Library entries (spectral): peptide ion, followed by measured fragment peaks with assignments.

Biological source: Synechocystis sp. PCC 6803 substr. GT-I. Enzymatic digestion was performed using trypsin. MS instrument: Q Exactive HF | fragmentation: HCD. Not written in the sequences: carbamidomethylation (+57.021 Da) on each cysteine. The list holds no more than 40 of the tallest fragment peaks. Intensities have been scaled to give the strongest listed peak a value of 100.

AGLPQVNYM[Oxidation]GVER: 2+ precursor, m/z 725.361
101.0713; 10 a2
115.0868; 8
120.0810; 12
130.0500; 28
136.0757; 7 imm. Y
147.0764; 66
175.1189; 15 y1
198.1238; 7
199.1806; 35
216.0980; 13
217.0822; 10
226.1186; 49
227.1754; 23
234.1086; 44
239.1386; 7
298.1757; 7
303.1777; 14
321.1405; 9
325.1870; 15 int(PQV)
328.1874; 13
328.2225; 7
411.2605; 11
460.2521; 9 y4
572.7908; 19 y10-CH4SO^2+
587.2775; 9
595.7773; 12
596.2770; 16 y10-NH3^2+
604.7900; 100 y10^2+
770.3519; 8 y6
820.3919; 12 y7-CH4SO
884.3934; 38 y7
913.4997; 6
919.4658; 13 y8-CH4SO
923.4689; 7
983.4617; 39 y8
1052.5123; 6
1111.5149; 11 y9
1144.5785; 11 y10-CH4SO
1190.5448; 7
1208.5735; 28 y10
Match confidence: 99%

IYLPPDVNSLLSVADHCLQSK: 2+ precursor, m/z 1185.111
249.1597; 12 a2
277.1547; 25 b2
310.1389; 4 int(PPD)
362.2038; 4 y3
390.2378; 4 b3
409.2081; 2 int(PPDV)
475.2870; 2 y4
482.2239; 2
500.2336; 2
635.3149; 2 y5
772.3793; 10 y6
836.4442; 3
874.4254; 4
887.4014; 4 y7
941.9686; 5 y17^2+
958.4402; 8 y8
981.4919; 8
981.9856; 12 y18-NH3^2+
990.4966; 100 y18^2+
1047.0336; 6 y19^2+
1053.6051; 2
1069.5980; 6
1144.5386; 11 y10
1181.6890; 2
1208.6113; 6
1227.6648; 3
1257.6255; 5 y11
1457.7417; 4 y13
1571.7852; 5 y14
1640.8712; 5
1655.8236; 2
1656.8387; 6
1728.8969; 2
1729.8987; 4
1739.9572; 2
1744.9375; 2
1756.9209; 4
1882.9380; 13 y17
1884.9214; 5
1979.9862; 10 y18
Match confidence: 99%

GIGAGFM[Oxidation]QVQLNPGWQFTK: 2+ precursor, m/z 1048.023
147.1128; 6 y1
175.1192; 7
228.1346; 10 b3
248.1604; 8 y2
276.1013; 7 int(M[Oxidation]Q)
304.2058; 7
305.1642; 11
395.2289; 16 y3
469.2199; 7 int(PGWQ)
475.2654; 6
480.1911; 6 int(GFM[Oxidation]Q)
506.2613; 6 y4-NH3
523.2875; 18 y4
707.3160; 7
732.3370; 8
766.3874; 8 y6
803.4300; 8
804.4283; 15
845.4312; 5 y7-H2O
859.4178; 6 b9-H2O
863.4409; 100 y7
877.4253; 7 b9
944.4246; 7
975.4746; 13
977.4841; 38 y8
1090.5681; 21 y9
1159.5935; 6
1201.6006; 17 y10-NH3
1218.6274; 32 y10
1232.6104; 6 b12
1280.5573; 9
1281.5565; 11
1291.6382; 5
1317.6956; 19 y11
1428.7332; 6 y12-NH3
1445.7572; 12 y12
1528.7920; 7 y13-CH4SO
1592.7847; 6 y13
1593.7970; 7 y13 isotope
1860.8893; 7
Match confidence: 99%

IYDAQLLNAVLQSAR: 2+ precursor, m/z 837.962
136.0758; 34 imm. Y
175.1191; 12 y1
183.1494; 6
199.1808; 12 int(LL-CO)
200.1030; 11 int(AQ)
211.1447; 6
227.1756; 11 int(LL)
233.1284; 8
246.1560; 7 y2
249.1599; 43 a2
277.1548; 18 b2
279.0978; 9 int(YD)
313.1868; 10 int(AQL)
315.1299; 17 int(DAQ)
333.1890; 17 y3
350.1343; 9 int(YDA)
392.1815; 41 b3
428.2141; 17 int(DAQL)
461.2465; 20 y4
463.2188; 13 b4
478.1932; 13 int(YDAQ)
480.2448; 7
541.2983; 7
546.2563; 7
574.3307; 33 y5
591.2773; 23 b5
673.3995; 29 y6
704.3616; 14 b6
744.4366; 28 y7
858.4794; 95 y8
971.5638; 100 y9
995.5042; 11
1002.5314; 6 b9
1039.4871; 8
1084.6482; 66 y10
1186.5590; 6
1212.7062; 35 y11
1283.7458; 14 y12
1381.7426; 7 y13-NH3
1398.7711; 33 y13
Match confidence: 99%

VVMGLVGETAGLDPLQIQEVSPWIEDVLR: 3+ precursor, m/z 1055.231
242.1498; 15 int(LQ)
258.1086; 9 int(QE)
339.2024; 31 int(PLQ)
350.1350; 8
369.2498; 6
371.1917; 10 int(IQE)
387.2062; 7 b4
387.2700; 10 y3
401.2208; 13 int(VMGL)
454.2310; 12 int(DPLQ)
472.2953; 7 a5
500.2898; 25 b5
514.2831; 10 y8^2+
567.3127; 7
599.3580; 17 b6
631.3427; 17 y5
670.3507; 6
709.3884; 6 int(PLQIQE)
744.4258; 10 y6
785.4216; 11 b8
808.4586; 7
876.4413; 8
930.5047; 7 y7
1027.5575; 93 y8
1044.5250; 6
1052.6534; 8
1114.5883; 100 y9
1127.6121; 10 b12
1175.5923; 9
1213.6578; 51 y10
1242.6420; 24 b13
1288.6749; 7
1342.7002; 34 y11
1452.7573; 8
1453.7378; 14 y12-NH3
1470.7588; 38 y12
1560.7811; 7
1583.8440; 23 y13
1647.8201; 7
1712.9110; 6
Match confidence: 99%